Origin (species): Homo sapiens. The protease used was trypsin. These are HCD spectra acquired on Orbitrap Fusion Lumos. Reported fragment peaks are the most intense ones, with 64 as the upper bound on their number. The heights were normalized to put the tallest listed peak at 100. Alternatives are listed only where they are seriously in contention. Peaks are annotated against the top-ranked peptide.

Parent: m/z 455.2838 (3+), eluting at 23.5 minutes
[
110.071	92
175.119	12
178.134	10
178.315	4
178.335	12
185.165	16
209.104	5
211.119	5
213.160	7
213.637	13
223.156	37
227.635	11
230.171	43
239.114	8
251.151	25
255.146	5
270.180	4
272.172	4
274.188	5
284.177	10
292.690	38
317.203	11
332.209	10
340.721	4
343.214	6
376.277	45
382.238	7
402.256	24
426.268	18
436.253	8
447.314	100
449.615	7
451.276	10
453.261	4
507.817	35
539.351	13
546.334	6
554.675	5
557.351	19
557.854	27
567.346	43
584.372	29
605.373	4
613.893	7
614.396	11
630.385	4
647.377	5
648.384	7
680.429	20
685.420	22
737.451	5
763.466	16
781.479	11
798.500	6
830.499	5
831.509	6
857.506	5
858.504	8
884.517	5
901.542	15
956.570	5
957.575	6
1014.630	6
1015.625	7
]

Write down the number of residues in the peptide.
Residue count: 11.

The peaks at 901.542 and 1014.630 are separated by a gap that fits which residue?
The gap comes to 113.088. The residue that fits is leucine or isoleucine (L/I), residue mass 113.084.

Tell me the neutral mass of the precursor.
Mass (neutral) 1362.830 Da, computed as (m/z − 1.00728) × 3.

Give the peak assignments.
ion	m/z
y1 +R	175.12
y2 +P	272.17
y6	830.50
y7 +A	901.54
y7++	451.28
y8 +L	1014.63
y8++	507.82
y9++ +V	557.35
y10++ +L	613.89
b2 +HL	251.15
b7	648.38
y2-NH3	255.15
y7-NH3	884.52
b3-H2O	332.21
a2	223.16
imm(H)	110.07
tag ion	230.17
y6 iso1	831.51

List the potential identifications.
HLVLAGGSK[TMT6plex]PR
Estimated confidence: 0.99

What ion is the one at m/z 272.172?
For m/z 272.172, the assignment is y2: the last 2 residues (PR), charge 1+.

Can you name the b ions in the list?
b2 and b7.

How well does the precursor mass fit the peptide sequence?
The calculated m/z comes out at 455.2839, for an error of -0.2 ppm.